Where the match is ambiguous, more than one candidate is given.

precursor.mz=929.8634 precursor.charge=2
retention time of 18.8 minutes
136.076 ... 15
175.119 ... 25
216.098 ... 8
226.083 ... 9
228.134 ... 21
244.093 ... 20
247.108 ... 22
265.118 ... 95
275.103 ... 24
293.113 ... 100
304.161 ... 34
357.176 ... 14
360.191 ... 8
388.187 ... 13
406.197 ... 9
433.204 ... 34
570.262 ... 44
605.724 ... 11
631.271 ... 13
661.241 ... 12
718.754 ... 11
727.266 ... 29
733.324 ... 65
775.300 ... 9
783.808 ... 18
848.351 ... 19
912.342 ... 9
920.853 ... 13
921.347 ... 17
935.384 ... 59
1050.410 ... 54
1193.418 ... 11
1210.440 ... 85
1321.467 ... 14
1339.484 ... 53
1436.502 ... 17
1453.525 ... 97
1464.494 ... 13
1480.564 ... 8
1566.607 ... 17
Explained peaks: {"y1": 175.119, "y2": 304.161, "y3": 433.204, "y4": 570.262, "y5": 733.324, "y6": 848.351, "y7": 935.384, "y8": 1050.410, "y9": 1210.440, "y9++": 605.724, "y10": 1339.484, "y11": 1453.525, "y11++": 727.266, "y12": 1566.607, "y12++": 783.808, "b2": 293.113, "b3": 406.197, "y9-NH3": 1193.418, "y10-H2O": 1321.467, "y10-H2O++": 661.241, "y11-NH3": 1436.502, "y11-NH3++": 718.754, "y12-NH3++": 775.300, "b2-H2O": 275.103, "b3-H2O": 388.187, "b5-H2O": 631.271, "a2": 265.118, "precursor-H2O++": 920.853, "precursor-NH3++": 921.347, "int NE-CO": 216.098, "int NE-H2O": 226.083, "int IN": 228.134, "int NE": 244.093, "int INE": 357.176, "imm. Y": 136.076}
Call: EYINEC(cam)DSDYHEER
Match probability: 99%
Calculated mass: 1857.7112 Da; Matched intensity: 95%; Backbone bonds with an ion: 12 of 13; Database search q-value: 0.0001; From protein: Ubiquitin carboxyl-terminal hydrolase 9X (USP9X, Q93008); Residues: 859-872

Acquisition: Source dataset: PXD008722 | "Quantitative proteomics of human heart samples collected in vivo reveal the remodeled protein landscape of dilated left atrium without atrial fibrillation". This sample is of Homo sapiens origin. Experimental condition: material: right atrium biopsy; clinical group: mitral valve regurgitation; fraction: 5. The digest was prepared with trypsin. Fragment spectra were generated by HCD and measured on Q Exactive.